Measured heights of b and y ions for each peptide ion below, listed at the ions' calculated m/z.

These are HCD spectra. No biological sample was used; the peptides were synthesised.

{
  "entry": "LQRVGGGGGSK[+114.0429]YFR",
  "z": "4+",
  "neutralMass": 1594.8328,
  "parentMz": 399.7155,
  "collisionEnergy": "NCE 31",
  "mzs": [175.12,199.63,242.15,243.13,322.19,363.21,364.20,371.20,391.72,398.25,407.71,435.23,436.22,452.24,464.74,485.25,493.25,497.32,521.76,550.27,554.34,556.30,611.36,668.38,711.37,725.41,727.39,782.43,814.42,869.46,871.44,928.46],
  "intensities": [21.0,4.0,4.0,2.0,43.0,2.0,2.0,2.0,2.0,6.0,11.0,4.0,10.0,2.0,8.0,100.0,10.0,2.0,4.0,2.0,3.0,2.0,3.0,4.0,1.0,4.0,6.0,9.0,5.0,2.0,3.0,1.0],
  "assignment": ["y1","b3^2+","b2","y3^2+","y2","b8^2+","y4^2+","b11^3+","b9^2+","b3","y5^2+","b10^2+","y6^2+","y12^3+","y7^2+","y3","y8^2+","b4","y9^2+","y10^2+","b5","b11^2+","b6","b7","b13^2+","b8","y4","b9","y5","b10","y6","y7"]
}

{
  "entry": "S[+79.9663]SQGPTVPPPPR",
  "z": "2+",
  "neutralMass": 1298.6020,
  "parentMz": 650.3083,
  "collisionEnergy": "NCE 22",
  "mzs": [369.22,383.10,430.75,440.12,459.26,466.28,523.29,563.33,662.40,737.29,860.50,917.52],
  "intensities": [2.0,3.0,1.0,4.0,1.0,4.0,3.0,100.0,3.0,12.0,7.0,12.0],
  "assignment": ["y3","b3","y8^2+","b4","y9^2+","y4","y10^2+","y5","y6","b7","y8","y9"]
}

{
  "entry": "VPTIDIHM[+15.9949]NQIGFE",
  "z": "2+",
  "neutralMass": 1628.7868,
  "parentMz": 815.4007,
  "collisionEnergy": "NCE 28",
  "mzs": [148.06,197.13,295.13,298.18,352.15,411.26,465.23,519.26,526.29,583.29,593.29,639.37,639.83,668.34,707.34,741.87,765.87,776.43,854.37,923.47,991.43,1037.51,1104.51,1165.57,1219.54,1278.65,1332.63,1335.67,1433.67,1530.73],
  "intensities": [22.0,16.0,35.0,12.0,15.0,7.0,20.0,7.0,13.0,100.0,2.0,5.0,38.0,41.0,2.0,14.0,29.0,9.0,3.0,5.0,10.0,8.0,6.0,22.0,11.0,18.0,4.0,11.0,9.0,2.0],
  "assignment": ["y1","b2","y2","b3","y3","b4","y4","b9^2+","b5","b10^2+","y5","b6","b11^2+","b12^2+","y6","b13^2+","y13^2+","b7","y7","b8","y8","b9","y9","b10","y10","b11","y11","b12","y12","y13"]
}

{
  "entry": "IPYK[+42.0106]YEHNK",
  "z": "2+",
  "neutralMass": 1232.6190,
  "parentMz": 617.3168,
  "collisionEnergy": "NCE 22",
  "mzs": [211.14,261.16,398.21,512.25,544.26,560.77,690.32,707.38,836.42,860.43,973.48,1023.49,1087.52,1120.54],
  "intensities": [5.0,7.0,4.0,11.0,7.0,100.0,6.0,1.0,3.0,5.0,6.0,12.0,2.0,6.0],
  "assignment": ["b2","y2","y3","y7^2+","b8^2+","y8^2+","y5","b5","b6","y6","b7","y7","b8","y8"]
}

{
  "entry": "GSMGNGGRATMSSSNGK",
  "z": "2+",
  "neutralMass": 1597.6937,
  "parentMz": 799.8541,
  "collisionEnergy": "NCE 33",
  "mzs": [147.11,204.13,318.18,405.21,492.24,579.27,662.31,717.31,727.83,771.34,1020.43,1107.47,1194.50,1281.53,1395.57],
  "intensities": [25.0,100.0,50.0,50.0,16.7,25.0,33.3,16.7,33.3,25.0,33.3,25.0,25.0,25.0,33.3],
  "assignment": ["y1","y2","y3","y4","y5","y6","y14^2+","b8","y15^2+","y16^2+","b11","b12","b13","b14","b15"]
}

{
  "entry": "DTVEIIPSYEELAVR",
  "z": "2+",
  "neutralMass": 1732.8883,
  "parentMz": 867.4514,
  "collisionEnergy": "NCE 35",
  "mzs": [175.12,217.08,274.19,316.15,345.22,445.19,458.31,532.27,558.28,587.35,716.39,879.46,966.49,1063.54,1176.63,1289.71,1418.75],
  "intensities": [9.0,13.0,2.0,18.0,3.0,66.0,7.0,5.0,15.0,5.0,2.0,2.0,5.0,100.0,22.0,8.0,6.0],
  "assignment": ["y1","b2","y2","b3","y3","b4","y4","y9^2+","b5","y5","y6","y7","y8","y9","y10","y11","y12"]
}

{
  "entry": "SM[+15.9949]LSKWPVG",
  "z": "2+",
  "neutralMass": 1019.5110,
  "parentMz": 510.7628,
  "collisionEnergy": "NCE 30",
  "mzs": [175.11,235.07,272.16,348.16,375.19,423.71,435.19,458.24,473.25,563.29,586.33,673.37,749.37,786.45],
  "intensities": [4.0,100.0,51.0,18.0,6.0,61.0,9.0,30.0,10.0,8.0,10.0,30.0,33.0,44.0],
  "assignment": ["y2","b2","y3","b3","b6^2+","b7^2+","b4","y4","b8^2+","b5","y5","y6","b6","y7"]
}

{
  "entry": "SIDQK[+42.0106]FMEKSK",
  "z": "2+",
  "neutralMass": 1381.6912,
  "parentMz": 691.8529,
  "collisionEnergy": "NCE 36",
  "mzs": [147.11,201.12,234.14,316.15,362.24,444.21,470.25,491.28,591.79,622.32,769.39,939.50,1067.56,1182.58],
  "intensities": [42.0,72.0,73.0,26.0,70.0,15.0,5.0,52.0,19.0,59.0,100.0,74.0,19.0,67.0],
  "assignment": ["y1","b2","y2","b3","y3","b4","y7^2+","y4","y9^2+","y5","y6","y7","y8","y9"]
}

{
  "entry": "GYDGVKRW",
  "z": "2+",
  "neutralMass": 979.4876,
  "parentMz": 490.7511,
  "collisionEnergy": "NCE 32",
  "mzs": [205.10,221.09,323.20,336.12,361.20,380.71,388.71,462.24,489.29,588.36,645.38,760.41],
  "intensities": [9.0,25.0,28.0,8.0,10.0,34.0,7.0,11.0,30.0,6.0,58.0,100.0],
  "assignment": ["y1","b2","y5^2+","b3","y2","y6^2+","b7^2+","y7^2+","y3","y4","y5","y6"]
}

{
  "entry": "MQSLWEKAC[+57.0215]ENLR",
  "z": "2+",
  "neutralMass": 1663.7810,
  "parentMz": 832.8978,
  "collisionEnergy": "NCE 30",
  "mzs": [175.12,260.11,347.14,402.25,460.22,603.29,659.83,691.32,703.35,762.36,767.38,890.45,974.48,1019.49,1205.57,1318.66,1405.69],
  "intensities": [25.0,53.0,46.0,12.0,12.0,19.0,24.0,42.0,59.0,66.0,19.0,70.0,14.0,100.0,91.0,25.0,44.0],
  "assignment": ["y1","b2","b3","y3","b4","y9^2+","y10^2+","y5","y11^2+","y6","y12^2+","y7","b8","y8","y9","y10","y11"]
}

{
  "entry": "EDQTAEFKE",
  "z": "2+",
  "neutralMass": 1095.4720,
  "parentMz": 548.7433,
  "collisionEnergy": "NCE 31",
  "mzs": [148.06,245.08,276.16,373.14,423.22,426.71,474.18,545.22,552.27,623.30,674.26,724.35,821.33,852.41,967.44],
  "intensities": [93.0,17.0,66.0,17.0,96.0,8.0,5.0,4.0,70.0,100.0,5.0,89.0,4.0,21.0,14.0],
  "assignment": ["y1","b2","y2","b3","y3","y7^2+","b4","b5","y4","y5","b6","y6","b7","y7","y8"]
}

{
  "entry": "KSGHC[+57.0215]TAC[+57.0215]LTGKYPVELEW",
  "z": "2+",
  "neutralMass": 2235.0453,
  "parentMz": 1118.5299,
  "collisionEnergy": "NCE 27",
  "mzs": [410.21,732.84,742.33,772.39,830.90,895.42,935.45,951.96,1015.44,1016.48,1054.48,1116.49,1120.57,1301.61,1464.67],
  "intensities": [12.5,6.2,12.5,37.5,18.8,31.2,12.5,56.2,12.5,100.0,12.5,12.5,12.5,12.5,6.2],
  "assignment": ["b4","b13^2+","b7","y6","b15^2+","b16^2+","y7","b17^2+","b9","b18^2+","y18^2+","b10","y9","b12","b13"]
}